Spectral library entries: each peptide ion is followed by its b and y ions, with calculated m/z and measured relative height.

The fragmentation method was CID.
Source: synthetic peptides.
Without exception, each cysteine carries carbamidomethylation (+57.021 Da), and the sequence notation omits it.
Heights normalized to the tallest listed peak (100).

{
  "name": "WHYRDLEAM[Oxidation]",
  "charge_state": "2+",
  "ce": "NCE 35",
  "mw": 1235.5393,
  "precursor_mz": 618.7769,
  "peak_mz": [237.090,322.159,324.146,366.133,379.672,436.214,457.208,479.217,487.209,500.735,525.737,536.254,594.244,643.310,750.345,758.337,871.421,913.408,1000.464,1050.467,1071.501],
  "y": [21,1,70,3,1,2,1,9,16,19,52,69,3,6,16,15,21,100,46,5,38],
  "ann": ["y2","b4^2","b2","y3","b5^2","b6^2","y7^2","y4","b3","b7^2","y8^2","b8^2","y5","b4","y6","b5","b6","y7","b7","y8","b8"]
}

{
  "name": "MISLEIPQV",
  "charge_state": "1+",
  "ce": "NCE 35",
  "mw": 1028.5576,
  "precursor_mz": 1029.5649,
  "peak_mz": [332.164,343.198,445.248,456.282,574.291,585.324,687.375,698.408,784.427,785.440,898.524,912.486],
  "y": [1,34,2,7,39,1,100,2,2,3,1,11],
  "ann": ["b3","y3","b4","y4","b5","y5","b6","y6","b7","y7","y8","b8"]
}

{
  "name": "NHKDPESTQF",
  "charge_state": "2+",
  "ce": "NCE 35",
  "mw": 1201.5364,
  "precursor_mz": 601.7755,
  "peak_mz": [252.109,294.145,361.167,380.204,395.193,404.683,455.207,476.225,482.225,495.231,519.236,544.754,592.284,611.267,708.320,721.326,808.358,823.347,909.406,951.442,1037.465,1088.501],
  "y": [35,11,2,9,7,1,6,2,6,33,100,24,1,1,36,21,11,19,19,46,2,1],
  "ann": ["b2","y2","b6^2","b3","y3","b7^2","b8^2","y8^2","y4","b4","b9^2","y9^2","b5","y5","y6","b6","b7","y7","b8","y8","b9","y9"]
}

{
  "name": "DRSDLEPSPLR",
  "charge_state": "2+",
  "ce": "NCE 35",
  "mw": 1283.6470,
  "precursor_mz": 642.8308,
  "peak_mz": [272.135,285.174,288.203,358.664,359.167,385.256,406.237,407.190,450.707,472.288,474.194,499.233,507.267,555.775,569.341,585.317,587.278,698.383,716.321,811.467,813.374,900.406,926.494,997.458,1013.526,1110.543],
  "y": [2,1,1,1,5,2,1,1,1,1,25,1,1,1,59,100,5,5,40,30,1,6,2,1,7,7],
  "ann": ["b2","y5^2","y2","b6^2","b3","y3","y7^2","b7^2","b8^2","y4","b4","b9^2","y9^2","b10^2","y5","y10^2","b5","y6","b6","y7","b7","b8","y8","b9","y9","b10"]
}